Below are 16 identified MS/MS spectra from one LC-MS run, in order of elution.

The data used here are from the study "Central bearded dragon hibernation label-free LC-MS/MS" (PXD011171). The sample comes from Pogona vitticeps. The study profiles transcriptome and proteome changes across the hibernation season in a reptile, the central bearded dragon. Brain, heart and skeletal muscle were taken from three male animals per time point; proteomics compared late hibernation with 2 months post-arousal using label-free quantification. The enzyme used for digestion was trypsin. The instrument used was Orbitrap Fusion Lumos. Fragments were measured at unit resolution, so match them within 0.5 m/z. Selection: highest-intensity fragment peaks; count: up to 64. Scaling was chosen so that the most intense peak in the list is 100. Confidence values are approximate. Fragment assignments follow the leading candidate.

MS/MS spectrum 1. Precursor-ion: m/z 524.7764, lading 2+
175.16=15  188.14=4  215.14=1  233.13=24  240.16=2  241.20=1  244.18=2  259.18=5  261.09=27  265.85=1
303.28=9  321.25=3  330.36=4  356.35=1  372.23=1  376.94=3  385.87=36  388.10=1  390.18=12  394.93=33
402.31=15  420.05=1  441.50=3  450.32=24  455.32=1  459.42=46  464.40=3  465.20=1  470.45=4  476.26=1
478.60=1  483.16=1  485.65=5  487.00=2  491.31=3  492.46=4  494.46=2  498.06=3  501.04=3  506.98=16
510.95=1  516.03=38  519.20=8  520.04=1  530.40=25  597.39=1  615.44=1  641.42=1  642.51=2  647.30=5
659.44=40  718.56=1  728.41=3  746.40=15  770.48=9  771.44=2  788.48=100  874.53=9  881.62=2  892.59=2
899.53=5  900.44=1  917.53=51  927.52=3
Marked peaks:
175.16,y1 +R
303.28,y2 +K
402.31,y3 +V
530.40,y4 +K
659.44,y5 +E
330.36,y5^2
788.48,y6 +E
394.93,y6^2
917.53,y7 +E
459.42,y7^2
261.09,b2 +ME
390.18,b3 +E
519.20,b4 +E
647.30,b5 +K
746.40,b6 +V
874.53,b7 +K
642.51,y5-NH3
321.25,y5-H2O^2
770.48,y6-H2O
385.87,y6-H2O^2
899.53,y7-H2O
450.32,y7-H2O^2
728.41,b6-H2O
233.13,a2
491.31,a4
516.03,parent-H2O^2
520.04,b4+i
900.44,y7-H2O+i
Sequence: MEEEKVKR (confident, 99%)

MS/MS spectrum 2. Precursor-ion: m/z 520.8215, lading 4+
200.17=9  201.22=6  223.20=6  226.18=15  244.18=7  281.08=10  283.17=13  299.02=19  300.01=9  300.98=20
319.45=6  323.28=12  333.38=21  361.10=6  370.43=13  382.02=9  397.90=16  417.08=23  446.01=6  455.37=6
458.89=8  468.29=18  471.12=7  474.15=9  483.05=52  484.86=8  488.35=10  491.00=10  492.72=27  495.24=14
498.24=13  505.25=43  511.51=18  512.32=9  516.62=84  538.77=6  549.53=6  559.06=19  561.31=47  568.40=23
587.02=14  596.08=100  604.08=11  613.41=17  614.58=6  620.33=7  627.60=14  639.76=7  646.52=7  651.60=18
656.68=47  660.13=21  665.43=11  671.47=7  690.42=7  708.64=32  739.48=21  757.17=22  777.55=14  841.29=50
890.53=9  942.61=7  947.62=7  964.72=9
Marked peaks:
739.48,y7
370.43,y7^2
964.72,y9 +PK
483.05,y9^2
596.08,y11^2 +PE
397.90,y11^3
660.13,y12^2 +K
708.64,y13^2 +P
757.17,y14^2 +P
505.25,y14^3
841.29,y16^2 +PA
561.31,y16^3
627.60,y18^3 +AK
656.68,y19^3 +S
568.40,b6
665.43,b7 +P
333.38,b7^2
382.02,b8^2 +P
890.53,b9 +K
446.01,b9^2
559.06,b11^2 +PE
671.47,b13^2 +PK
226.18,y2-H2O
947.62,y9-NH3
516.62,parent-H2O^4
Sequence: LSAKPAPPKPEPKPKKAAPK (confident, 99%)

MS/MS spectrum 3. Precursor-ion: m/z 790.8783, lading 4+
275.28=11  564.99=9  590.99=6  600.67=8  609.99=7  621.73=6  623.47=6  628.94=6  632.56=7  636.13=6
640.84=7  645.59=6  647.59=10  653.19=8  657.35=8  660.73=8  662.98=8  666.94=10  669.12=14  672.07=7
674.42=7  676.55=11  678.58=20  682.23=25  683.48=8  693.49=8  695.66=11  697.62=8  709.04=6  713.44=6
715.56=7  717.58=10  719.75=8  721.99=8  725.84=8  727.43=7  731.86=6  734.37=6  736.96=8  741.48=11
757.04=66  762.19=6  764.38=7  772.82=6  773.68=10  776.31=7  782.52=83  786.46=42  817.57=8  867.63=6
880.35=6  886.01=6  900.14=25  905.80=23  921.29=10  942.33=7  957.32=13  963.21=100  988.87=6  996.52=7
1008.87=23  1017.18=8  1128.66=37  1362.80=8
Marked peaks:
817.57,y7
1128.66,y10 +PVD
564.99,y10^2
1362.80,y12 +PH
682.23,y12^2
905.80,y24^3
963.21,y26^3 +GD
275.28,b2 +HH
900.14,b16^2
600.67,b16^3
1017.18,b18^2 +PH
678.58,b18^3
653.19,b6-H2O
782.52,b21^3 or b14^2
1008.87,y27^3 or b18-NH3^2
786.46,parent-H2O^4
Sequence: HHGDHSRGHQEAQSPHPHPVDQEKTVGR (probable, 90%)

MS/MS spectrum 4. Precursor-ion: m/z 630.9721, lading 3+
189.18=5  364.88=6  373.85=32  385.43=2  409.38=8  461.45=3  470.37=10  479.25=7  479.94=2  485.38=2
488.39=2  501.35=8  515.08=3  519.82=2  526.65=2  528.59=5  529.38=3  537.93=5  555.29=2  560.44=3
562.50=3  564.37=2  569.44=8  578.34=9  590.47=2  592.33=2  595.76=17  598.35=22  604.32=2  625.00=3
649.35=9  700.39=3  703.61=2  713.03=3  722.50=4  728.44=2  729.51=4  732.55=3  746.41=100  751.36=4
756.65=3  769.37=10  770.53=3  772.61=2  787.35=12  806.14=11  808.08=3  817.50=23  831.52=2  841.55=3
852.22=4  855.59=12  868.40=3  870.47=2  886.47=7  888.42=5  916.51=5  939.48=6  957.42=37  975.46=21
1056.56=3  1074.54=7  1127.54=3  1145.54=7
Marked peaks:
578.34,y5
649.35,y6 +A
746.41,y7 +P
373.85,y7^2
817.50,y8 +A
409.38,y8^2
916.51,y9 +V
189.18,b2 +ST
787.35,b7
888.42,b8 +T
975.46,b9 +S
488.39,b9^2
1074.54,b10 +V
537.93,b10^2
1145.54,b11 +A
728.44,y7-H2O
769.37,b7-H2O
870.47,b8-H2O
957.42,b9-H2O
1127.54,b11-H2O
770.53,b7-H2O+i
Sequence: STPKEEDTSVAPATQSSR (probable, 90%)

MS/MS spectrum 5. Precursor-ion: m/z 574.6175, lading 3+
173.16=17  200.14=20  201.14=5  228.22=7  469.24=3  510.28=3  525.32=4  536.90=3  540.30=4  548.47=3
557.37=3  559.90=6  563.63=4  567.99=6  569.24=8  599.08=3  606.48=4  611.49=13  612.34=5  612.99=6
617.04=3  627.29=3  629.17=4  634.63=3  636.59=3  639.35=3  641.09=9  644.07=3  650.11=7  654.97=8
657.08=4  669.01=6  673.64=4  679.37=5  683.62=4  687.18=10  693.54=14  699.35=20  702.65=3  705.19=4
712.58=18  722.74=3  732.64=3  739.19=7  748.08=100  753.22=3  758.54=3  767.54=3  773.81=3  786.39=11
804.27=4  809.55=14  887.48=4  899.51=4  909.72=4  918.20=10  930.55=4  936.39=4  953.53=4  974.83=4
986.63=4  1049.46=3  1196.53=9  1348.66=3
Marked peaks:
510.28,y4
639.35,y5 +E
767.54,y6 +K
930.55,y7 +Y
611.49,y9^2 +YK
669.01,y10^2 +D
712.58,y11^2 +S
748.08,y12^2 +A
228.22,b2 +NI
200.14,a2
Sequence: NIASDYKYKEAYEK (confident, 99%)

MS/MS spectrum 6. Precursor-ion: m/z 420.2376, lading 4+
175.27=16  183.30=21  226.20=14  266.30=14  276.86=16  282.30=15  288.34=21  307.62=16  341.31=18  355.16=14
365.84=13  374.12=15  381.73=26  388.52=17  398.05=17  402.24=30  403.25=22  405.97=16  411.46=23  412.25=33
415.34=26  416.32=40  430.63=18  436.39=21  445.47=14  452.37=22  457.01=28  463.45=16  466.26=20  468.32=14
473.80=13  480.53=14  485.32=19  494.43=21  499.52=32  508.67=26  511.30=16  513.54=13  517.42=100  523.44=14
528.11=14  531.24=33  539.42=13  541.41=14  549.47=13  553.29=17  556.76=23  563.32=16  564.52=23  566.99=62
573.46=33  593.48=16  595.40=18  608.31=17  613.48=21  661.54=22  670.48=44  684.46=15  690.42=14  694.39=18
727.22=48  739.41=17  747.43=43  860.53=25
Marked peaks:
175.27,y1 +R
288.34,y2 +L
416.32,y3 +K
531.24,y4 +D
747.43,y6 +SE
860.53,y7 +L
499.52,y8^2 +H
556.76,y9^2 +D
613.48,y10^2 +I
670.48,y11^2 +N
727.22,y12^2 +L
517.42,y13^3 +P
226.20,b2 +KP
341.31,b6^2
466.26,b8^2 +HL
Sequence: KPLNIDHLSEDKLR (confident, 99%)

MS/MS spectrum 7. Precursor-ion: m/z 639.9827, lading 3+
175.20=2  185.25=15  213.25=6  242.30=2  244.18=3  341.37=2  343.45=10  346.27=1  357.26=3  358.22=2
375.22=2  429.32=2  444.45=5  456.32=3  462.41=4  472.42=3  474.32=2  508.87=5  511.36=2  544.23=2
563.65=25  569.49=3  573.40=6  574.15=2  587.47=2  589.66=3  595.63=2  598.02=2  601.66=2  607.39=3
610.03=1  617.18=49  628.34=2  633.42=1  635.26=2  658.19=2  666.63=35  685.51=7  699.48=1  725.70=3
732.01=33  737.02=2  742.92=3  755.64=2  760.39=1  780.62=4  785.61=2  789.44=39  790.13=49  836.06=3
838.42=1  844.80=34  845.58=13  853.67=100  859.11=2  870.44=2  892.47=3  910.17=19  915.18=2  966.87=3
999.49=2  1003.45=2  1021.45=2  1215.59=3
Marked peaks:
375.22,y3 +VTR
472.42,y4 +P
685.51,y6 +GR
343.45,y6^2
444.45,y8^2 +SD
508.87,y9^2 +E
573.40,y10^2 +E
666.63,y12^2 +VS
732.01,y13^2 +M
789.44,y14^2 +D
853.67,y15^2 +Q
910.17,y16^2 +L
213.25,b2 +VL
341.37,b3 +Q
456.32,b4 +D
357.26,y3-H2O
780.62,y14-H2O^2
185.25,a2
617.18,y11^2 or b11^2
Sequence: VLQDMVSEESDGRPVTR (confident, 99%)

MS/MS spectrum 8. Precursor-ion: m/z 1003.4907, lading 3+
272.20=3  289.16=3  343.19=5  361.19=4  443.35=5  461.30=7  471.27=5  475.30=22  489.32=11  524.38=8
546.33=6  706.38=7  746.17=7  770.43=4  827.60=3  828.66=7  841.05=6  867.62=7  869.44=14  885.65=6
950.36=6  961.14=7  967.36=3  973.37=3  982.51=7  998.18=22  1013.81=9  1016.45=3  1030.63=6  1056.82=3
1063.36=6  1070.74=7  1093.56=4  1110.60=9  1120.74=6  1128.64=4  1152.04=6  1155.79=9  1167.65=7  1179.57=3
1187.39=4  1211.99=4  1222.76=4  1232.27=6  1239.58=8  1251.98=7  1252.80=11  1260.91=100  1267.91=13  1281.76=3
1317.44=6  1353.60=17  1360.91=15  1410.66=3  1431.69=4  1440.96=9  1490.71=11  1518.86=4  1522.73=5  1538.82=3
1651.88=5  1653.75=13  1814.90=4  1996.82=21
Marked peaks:
475.30,y4
546.33,y5 +A
706.38,y6 +C(cam)
869.44,y7 +Y
982.51,y8 +I
1110.60,y9 +Q
1239.58,y10 +E
1353.60,y11 +N
1490.71,y12 +H
746.17,y12^2
1653.75,y13 +Y
827.60,y13^2
1996.82,y16 +PFV
1063.36,y17^2 +K
1155.79,y19^2 +AN
1260.91,y21^2 +PL
1317.44,y22^2 +I
1360.91,y23^2 +S
1440.96,y24^2 +C(cam)
289.16,b2 +KC(cam)
489.32,b4 +SI
770.43,b7 +PLA
1518.86,b13
828.66,b14^2 +H
885.65,b15^2 +N
1013.81,b17^2 +EQ
1070.74,b18^2 +I
1232.27,b20^2 +YC(cam)
1267.91,b21^2 +A
361.19,y3-NH3
1093.56,y9-NH3
272.20,b2-NH3
471.27,b4-H2O
461.30,a4
Sequence: KC(cam)SIPLANKPFVYHNEQIYC(cam)APC(cam)AK (confident, 99%)

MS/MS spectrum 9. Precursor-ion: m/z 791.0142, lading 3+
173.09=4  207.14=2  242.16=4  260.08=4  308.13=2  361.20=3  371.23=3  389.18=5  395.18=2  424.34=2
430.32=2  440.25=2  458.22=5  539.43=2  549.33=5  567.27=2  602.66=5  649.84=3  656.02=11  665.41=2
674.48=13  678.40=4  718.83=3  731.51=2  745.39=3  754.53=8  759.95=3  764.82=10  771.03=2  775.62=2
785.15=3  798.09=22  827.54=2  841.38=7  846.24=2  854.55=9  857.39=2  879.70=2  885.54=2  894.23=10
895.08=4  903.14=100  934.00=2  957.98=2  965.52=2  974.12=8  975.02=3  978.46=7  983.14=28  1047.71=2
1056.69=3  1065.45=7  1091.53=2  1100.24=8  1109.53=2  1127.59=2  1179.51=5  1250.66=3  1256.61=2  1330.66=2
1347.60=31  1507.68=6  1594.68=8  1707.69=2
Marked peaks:
549.33,y4
678.40,y5 +E
841.38,y6 +Y
978.46,y7 +H
1065.45,y8 +S
1179.51,y9 +N
1250.66,y10 +A
1347.60,y11 +P
674.48,y11^2
1507.68,y12 +C(cam)
754.53,y12^2
1594.68,y13 +S
798.09,y13^2
1707.69,y14 +L
854.55,y14^2
903.14,y15^2 +P
983.14,y16^2 +C(cam)
656.02,y16^3
1056.69,y17^2 +F
1100.24,y18^2 +S
173.09,b2 +TA
260.08,b3 +S
1330.66,y11-NH3
745.39,y12-H2O^2
974.12,y16-H2O^2
242.16,b3-H2O
894.23,y15-H2O^2 or y15-NH3^2
785.15,parent-H2O^3
Sequence: TASFC(cam)PLSC(cam)PANSHYELC(cam)TR (confident, 99%)

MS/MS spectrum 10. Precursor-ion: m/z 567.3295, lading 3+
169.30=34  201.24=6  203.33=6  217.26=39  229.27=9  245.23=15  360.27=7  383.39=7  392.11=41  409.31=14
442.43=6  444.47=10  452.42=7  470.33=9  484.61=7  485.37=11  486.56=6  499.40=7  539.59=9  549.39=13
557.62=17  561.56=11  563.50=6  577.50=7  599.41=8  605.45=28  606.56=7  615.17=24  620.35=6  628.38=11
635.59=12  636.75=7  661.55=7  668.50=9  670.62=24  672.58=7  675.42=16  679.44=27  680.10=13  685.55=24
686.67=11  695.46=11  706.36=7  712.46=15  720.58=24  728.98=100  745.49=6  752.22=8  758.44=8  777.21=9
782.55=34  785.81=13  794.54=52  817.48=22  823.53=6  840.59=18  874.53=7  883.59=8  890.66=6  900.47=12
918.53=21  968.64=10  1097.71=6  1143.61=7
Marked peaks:
444.47,y4
557.62,y5 +I
685.55,y6 +Q
782.55,y7 +P
392.11,y7^2
883.59,y8 +T
442.43,y8^2
605.45,b6
817.48,b8 +PD
918.53,b9 +T
1143.61,b11 +PQ
201.24,y2-NH3
668.50,y6-NH3
563.50,b11-H2O^2
577.50,a6
409.31,b4 or b8^2
539.59,y10-H2O^2 or y5-H2O
561.56,parent-H2O^3
606.56,b6+i
686.67,y6+i
Sequence: GTIHPVPDTPQILLAK (confident, 99%)

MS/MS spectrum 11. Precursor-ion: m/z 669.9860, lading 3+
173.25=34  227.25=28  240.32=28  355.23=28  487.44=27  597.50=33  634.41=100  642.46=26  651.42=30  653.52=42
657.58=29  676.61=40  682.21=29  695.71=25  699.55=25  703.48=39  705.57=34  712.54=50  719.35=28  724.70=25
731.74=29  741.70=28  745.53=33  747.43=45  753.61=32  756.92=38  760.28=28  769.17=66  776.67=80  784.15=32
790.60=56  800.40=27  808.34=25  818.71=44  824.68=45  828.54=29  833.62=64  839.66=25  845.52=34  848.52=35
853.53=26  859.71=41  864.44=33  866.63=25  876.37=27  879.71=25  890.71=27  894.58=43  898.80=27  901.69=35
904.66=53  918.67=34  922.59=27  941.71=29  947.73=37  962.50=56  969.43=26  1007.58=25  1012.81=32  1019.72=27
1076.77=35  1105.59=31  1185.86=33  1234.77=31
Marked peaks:
634.41,y5
705.57,y6 +A
776.67,y7 +A
833.62,y8 +G
962.50,y9 +E
712.54,y13^2
769.17,y14^2 +L
818.71,y15^2 +V
876.37,y16^2 +D
904.66,y17^2 +G
918.67,b9
760.28,y14-H2O^2
240.32,b3-H2O
355.23,b4-H2O
173.25,a2
Sequence: EAGDVLDAFKEGAAPTC(cam)TR (confident, 99%)

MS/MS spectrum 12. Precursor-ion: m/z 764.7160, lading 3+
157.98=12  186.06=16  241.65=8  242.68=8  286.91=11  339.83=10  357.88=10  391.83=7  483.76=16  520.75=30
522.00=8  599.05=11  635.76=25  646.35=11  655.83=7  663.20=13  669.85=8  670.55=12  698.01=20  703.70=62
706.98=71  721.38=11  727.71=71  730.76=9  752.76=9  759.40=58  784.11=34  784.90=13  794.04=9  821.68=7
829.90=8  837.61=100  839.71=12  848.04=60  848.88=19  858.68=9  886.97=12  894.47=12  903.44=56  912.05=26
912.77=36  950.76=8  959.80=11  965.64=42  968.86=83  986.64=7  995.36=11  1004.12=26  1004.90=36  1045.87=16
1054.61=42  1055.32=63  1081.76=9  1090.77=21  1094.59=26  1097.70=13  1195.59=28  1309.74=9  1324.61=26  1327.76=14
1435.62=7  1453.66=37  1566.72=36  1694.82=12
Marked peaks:
837.61,y7
965.64,y8 +K
1094.59,y9 +E
1195.59,y10 +T
1324.61,y11 +E
663.20,y11^2
1453.66,y12 +E
727.71,y12^2
1566.72,y13 +L
784.11,y13^2
1694.82,y14 +K
848.04,y14^2
912.05,y15^2 +Q
646.35,y16^3 +L
1004.12,y17^2 +A
669.85,y17^3
1054.61,y18^2 +T
703.70,y18^3
839.71,b8
1097.70,b10 +EE
1327.76,b12 +TE
794.04,b14^2 +KM
829.90,b15^2 +A
886.97,b16^2 +D
706.98,b19^3 +ESE
1435.62,y12-H2O
959.80,y16-H2O^2
821.68,b8-H2O
950.76,b9-H2O
1309.74,b12-H2O
968.86,y16^2 or b9
995.36,b18^2 or y17-H2O^2
Sequence: LATALQKLEETEKMADESER (confident, 99%)

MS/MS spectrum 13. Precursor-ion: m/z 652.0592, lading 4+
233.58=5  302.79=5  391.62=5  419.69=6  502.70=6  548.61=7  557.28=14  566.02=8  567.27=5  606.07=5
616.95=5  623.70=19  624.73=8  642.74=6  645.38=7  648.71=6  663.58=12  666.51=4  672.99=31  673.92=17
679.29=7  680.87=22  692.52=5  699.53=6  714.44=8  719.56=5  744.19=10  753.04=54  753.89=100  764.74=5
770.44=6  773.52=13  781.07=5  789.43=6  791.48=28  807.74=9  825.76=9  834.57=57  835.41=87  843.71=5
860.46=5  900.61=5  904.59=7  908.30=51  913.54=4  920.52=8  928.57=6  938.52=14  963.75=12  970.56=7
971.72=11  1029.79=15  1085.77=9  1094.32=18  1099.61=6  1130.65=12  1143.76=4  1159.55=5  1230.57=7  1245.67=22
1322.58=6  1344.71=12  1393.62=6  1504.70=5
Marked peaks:
807.74,y7
970.56,y8 +Y
1130.65,y9 +C(cam)
566.02,y9^2
1245.67,y10 +D
623.70,y10^2
1344.71,y11 +V
672.99,y11^2
1504.70,y12 +C(cam)
753.04,y12^2
834.57,y13^2 +Y
908.30,y14^2 +F
1029.79,y16^2 +DQ
1094.32,y17^2 +E
1143.76,y18^2 +V
791.48,b7
938.52,b8 +F
680.87,b11^2 +YC(cam)V
744.19,y12-H2O^2
645.38,b6-H2O
773.52,b7-H2O
920.52,b8-H2O
963.75,y15-NH3^2 or b15^2
Sequence: FTAVEDQFYC(cam)VDC(cam)YKSFVAKK (confident, 99%)

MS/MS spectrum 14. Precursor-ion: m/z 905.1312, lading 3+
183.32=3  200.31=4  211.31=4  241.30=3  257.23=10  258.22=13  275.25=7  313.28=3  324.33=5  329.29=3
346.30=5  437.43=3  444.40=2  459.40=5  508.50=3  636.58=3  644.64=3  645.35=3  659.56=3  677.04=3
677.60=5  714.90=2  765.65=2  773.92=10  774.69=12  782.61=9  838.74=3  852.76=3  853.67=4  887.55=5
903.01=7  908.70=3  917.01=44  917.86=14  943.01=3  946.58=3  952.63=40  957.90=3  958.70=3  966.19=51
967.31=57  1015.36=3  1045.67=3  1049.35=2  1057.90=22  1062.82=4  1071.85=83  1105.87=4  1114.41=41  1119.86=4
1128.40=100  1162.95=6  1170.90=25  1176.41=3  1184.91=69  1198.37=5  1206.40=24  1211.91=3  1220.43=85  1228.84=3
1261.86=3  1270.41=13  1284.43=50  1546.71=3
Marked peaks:
275.25,y2 +QQ
346.30,y3 +A
459.40,y4 +L
782.61,y7 +PLI
659.56,b6
887.55,b8 +PM
1546.71,b14
773.92,b14^2
917.01,b17^2 +SAQ
1015.36,b19^2 +VP
1071.85,b20^2 +L
1128.40,b21^2 +I
1184.91,b22^2 +L
1220.43,b23^2 +A
1284.43,b24^2 +Q
257.23,y2-H2O
258.22,y2-NH3
329.29,y3-NH3
Sequence: TGERTNPMPSGRFDSAQVPLILAQQ (confident, 99%)

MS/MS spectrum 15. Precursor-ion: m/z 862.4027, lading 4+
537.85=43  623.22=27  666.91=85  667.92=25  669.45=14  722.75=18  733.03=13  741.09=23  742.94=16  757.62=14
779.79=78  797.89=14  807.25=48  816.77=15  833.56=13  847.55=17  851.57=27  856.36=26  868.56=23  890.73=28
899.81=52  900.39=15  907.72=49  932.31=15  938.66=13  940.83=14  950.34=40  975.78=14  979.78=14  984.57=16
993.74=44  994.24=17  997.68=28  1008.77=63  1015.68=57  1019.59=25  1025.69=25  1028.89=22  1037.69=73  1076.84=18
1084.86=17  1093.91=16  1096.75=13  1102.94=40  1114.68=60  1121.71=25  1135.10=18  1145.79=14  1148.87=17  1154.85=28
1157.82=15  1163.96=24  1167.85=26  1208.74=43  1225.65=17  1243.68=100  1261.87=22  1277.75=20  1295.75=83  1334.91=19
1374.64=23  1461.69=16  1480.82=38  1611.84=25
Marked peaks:
779.79,y7
907.72,y8 +Q
1008.77,y9 +T
1121.71,y10 +L
1208.74,y11 +S
1295.75,y12 +S
1480.82,y14 +GK
741.09,y14^2
1611.84,y15 +M
856.36,y16^2 +V
899.81,y17^2 +S
950.34,y18^2 +T
993.74,y19^2 +S
1102.94,y21^2 +MS
868.56,b8
1015.68,b9 +F
1114.68,b10 +V
1243.68,b11 +E
1374.64,b12 +M
1461.69,b13 +S
1076.84,b20^2
1163.96,b22^2 +SS
1334.91,b25^2 +LTQ
1277.75,y12-H2O
851.57,b8-NH3
1225.65,b11-H2O
1154.85,b22-H2O^2
1261.87,b24-H2O^2
Sequence: SMSSMKESFVEMSSTSVMGKSSLTQLESSTSR (confident, 99%)

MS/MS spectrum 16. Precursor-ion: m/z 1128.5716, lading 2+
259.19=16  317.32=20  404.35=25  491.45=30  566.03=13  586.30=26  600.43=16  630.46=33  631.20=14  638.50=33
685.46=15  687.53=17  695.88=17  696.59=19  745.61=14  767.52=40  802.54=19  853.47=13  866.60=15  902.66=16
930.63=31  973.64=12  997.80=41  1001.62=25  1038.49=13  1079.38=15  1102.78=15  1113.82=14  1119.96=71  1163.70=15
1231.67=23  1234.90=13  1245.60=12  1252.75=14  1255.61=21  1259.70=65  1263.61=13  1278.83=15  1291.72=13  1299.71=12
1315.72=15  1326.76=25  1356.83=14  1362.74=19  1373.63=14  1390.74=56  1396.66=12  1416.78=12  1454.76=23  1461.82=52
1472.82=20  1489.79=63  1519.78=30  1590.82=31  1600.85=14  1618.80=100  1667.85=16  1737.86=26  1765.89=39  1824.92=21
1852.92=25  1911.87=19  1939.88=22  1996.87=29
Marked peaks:
317.32,y3 +GLK
404.35,y4 +S
491.45,y5 +S
638.50,y6 +F
767.52,y7 +E
866.60,y8 +V
1255.61,y11 +EEM
1326.76,y12 +A
1454.76,y13 +Q
1667.85,y15 +NV
997.80,y18^2 +GLR
1079.38,y19^2 +Y
802.54,b7
930.63,b8 +Q
1001.62,b9 +A
566.03,b10^2 +E
1259.70,b11 +E
630.46,b11^2
1390.74,b12 +M
695.88,b12^2
1489.79,b13 +V
745.61,b13^2
1618.80,b14 +E
1765.89,b15 +F
1852.92,b16 +S
1939.88,b17 +S
1996.87,b18 +G
685.46,b6-H2O
1373.63,b12-NH3
1472.82,b13-NH3
1600.85,b14-H2O
902.66,a8
973.64,a9
1231.67,a11
1362.74,a12
1461.82,a13
1590.82,a14
1824.92,a16
1119.96,parent-H2O^2
Sequence: VYGLRNVQAEEMVEFSSGLK (confident, 99%)